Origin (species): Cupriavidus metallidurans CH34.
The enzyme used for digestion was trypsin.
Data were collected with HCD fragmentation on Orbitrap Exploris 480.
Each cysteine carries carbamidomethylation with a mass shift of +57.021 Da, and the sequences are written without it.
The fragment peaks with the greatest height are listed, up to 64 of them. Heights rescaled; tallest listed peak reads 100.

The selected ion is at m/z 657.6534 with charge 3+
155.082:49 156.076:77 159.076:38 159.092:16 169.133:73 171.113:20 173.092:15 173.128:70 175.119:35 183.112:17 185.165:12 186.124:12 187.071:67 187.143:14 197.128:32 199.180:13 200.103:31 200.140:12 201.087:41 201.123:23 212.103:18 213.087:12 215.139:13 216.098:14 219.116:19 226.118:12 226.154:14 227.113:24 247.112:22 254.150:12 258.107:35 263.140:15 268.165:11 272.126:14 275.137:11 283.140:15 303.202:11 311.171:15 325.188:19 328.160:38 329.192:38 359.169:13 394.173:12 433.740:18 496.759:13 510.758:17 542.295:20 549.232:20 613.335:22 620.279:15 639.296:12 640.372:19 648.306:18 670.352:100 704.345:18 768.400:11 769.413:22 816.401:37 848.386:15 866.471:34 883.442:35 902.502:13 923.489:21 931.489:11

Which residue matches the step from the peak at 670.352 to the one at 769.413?
The gap amounts to 99.061; the matching residue is valine (V) at residue mass 99.068.

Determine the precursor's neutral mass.
It is 1969.938 Da, since (m/z − 1.00728) × 3 gives that value.

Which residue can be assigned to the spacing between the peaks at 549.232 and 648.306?
The residue mass of valine (V) is 99.068, which matches the gap of 99.074.

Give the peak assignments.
{"156.076": "y1", "227.113": "y2", "328.160": "y3", "542.295": "y5", "613.335": "y6", "670.352": "y7", "769.413": "y8", "866.471": "y9", "433.740": "y9++", "923.489": "y10", "187.071": "b2", "258.107": "b3", "549.232": "b5", "648.306": "b6", "848.386": "b8", "159.076": "a2", "254.150": "GPV internal", "272.126": "AEA internal", "311.171": "GPVG internal", "325.188": "PVGA internal"}

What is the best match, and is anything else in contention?
1) DAAQYVAEAEGPVGATITAH | 99%

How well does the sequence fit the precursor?
theoretical_mz=657.6533; error=+0.1 ppm.

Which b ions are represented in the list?
b2, b3, b5, b6 and b8.

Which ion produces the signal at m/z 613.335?
That's y6 at m/z 613.335, in other words the last 6 residues (ATITAH), charge 1+.

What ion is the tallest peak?
Peak at m/z 670.352, assigned y7: the last 7 residues (GATITAH), charge 1+.